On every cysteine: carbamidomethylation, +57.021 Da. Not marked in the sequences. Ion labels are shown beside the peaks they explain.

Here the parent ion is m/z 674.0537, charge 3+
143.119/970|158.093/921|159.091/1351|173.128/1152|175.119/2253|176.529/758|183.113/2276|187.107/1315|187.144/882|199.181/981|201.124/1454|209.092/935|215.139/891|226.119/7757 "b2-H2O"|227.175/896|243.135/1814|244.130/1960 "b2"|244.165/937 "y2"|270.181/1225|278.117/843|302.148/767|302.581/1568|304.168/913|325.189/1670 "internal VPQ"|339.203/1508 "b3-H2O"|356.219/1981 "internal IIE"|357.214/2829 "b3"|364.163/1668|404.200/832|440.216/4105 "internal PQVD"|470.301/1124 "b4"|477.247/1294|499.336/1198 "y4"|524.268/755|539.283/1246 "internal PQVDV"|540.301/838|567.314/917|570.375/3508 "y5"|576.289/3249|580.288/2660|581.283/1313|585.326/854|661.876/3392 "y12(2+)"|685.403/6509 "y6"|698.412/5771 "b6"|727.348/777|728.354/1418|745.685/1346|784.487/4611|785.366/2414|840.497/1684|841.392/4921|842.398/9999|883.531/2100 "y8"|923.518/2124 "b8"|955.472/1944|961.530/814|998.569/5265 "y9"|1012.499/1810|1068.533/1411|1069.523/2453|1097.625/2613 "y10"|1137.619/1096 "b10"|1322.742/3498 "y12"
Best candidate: DKIIEVPQVDVVDAVRPK
Chance of being right: 0.99
Monoisotopic mass: 2019.1364 Da; Mass error: +1.4 ppm; Matched intensity: 46%; Backbone bonds with an ion: 11 of 17; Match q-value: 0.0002; Species: Toxoplasma gondii; Neutral mass: 2019.139 Da

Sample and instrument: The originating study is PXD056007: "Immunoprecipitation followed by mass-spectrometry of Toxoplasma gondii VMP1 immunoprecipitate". Sample from Toxoplasma gondii RH. Experimental condition: strain: RH TIR1; material: tachyzoites grown in human foreskin fibroblasts; genotype: VMP1 auxin-inducible degron, HA-tagged; treatment: no auxin (IAA); time: 48 h post-infection; extract: anti-HA immunoprecipitate. Proteins were cut into peptides with trypsin. Fragmentation by HCD; spectra measured on Q Exactive HF.